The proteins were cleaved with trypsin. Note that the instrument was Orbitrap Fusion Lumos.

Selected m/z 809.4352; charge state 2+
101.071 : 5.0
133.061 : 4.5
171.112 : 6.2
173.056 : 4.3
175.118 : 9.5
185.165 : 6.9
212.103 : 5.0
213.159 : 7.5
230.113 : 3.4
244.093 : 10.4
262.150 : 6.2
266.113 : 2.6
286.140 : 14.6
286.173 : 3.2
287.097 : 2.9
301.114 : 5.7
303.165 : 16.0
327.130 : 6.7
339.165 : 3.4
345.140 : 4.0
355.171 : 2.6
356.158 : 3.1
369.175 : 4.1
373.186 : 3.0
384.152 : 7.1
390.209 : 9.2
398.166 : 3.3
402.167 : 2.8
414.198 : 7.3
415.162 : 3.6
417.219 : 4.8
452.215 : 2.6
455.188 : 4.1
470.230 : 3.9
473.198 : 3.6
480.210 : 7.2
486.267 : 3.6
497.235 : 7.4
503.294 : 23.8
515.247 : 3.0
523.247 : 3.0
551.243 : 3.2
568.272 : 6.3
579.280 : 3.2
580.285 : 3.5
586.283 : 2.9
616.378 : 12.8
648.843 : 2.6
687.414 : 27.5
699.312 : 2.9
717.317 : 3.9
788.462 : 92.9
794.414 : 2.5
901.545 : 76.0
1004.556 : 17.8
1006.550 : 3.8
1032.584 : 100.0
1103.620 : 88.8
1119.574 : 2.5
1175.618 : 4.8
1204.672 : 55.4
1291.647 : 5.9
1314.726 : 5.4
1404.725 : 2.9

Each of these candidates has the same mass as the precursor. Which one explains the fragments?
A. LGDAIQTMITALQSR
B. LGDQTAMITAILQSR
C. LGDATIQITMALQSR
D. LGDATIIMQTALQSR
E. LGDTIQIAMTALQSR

B, that is, LGDQTAMITAILQSR. Tally of matched b and y ions: 7 for A, 17 for B, 6 for C, 6 for D and 6 for E.

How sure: very high
Peak assignments:
y9: 1032.584
y7: 788.462
y10: 1103.620
y8: 901.545
y11: 1204.672
y6: 687.414
y4: 503.294
b3: 286.140
y5: 616.378
int(DQ): 244.093
y1: 175.118
y3: 390.209
b5-18: 497.235
b4: 414.198
int(DQT-18): 327.130
b6-18: 568.272
b2: 171.112
y2: 262.150
int(GDQ): 301.114
y12-18: 1314.726
int(QT-18): 212.103
imm. Q: 101.071
int(TAMI): 417.219
int(GD): 173.056
int(DQT): 345.140
b7: 717.317
y4-17: 486.267
int(QT): 230.113
int(ITA): 286.173
y3-17: 373.186
b5: 515.247
b7-18: 699.312
b6: 586.283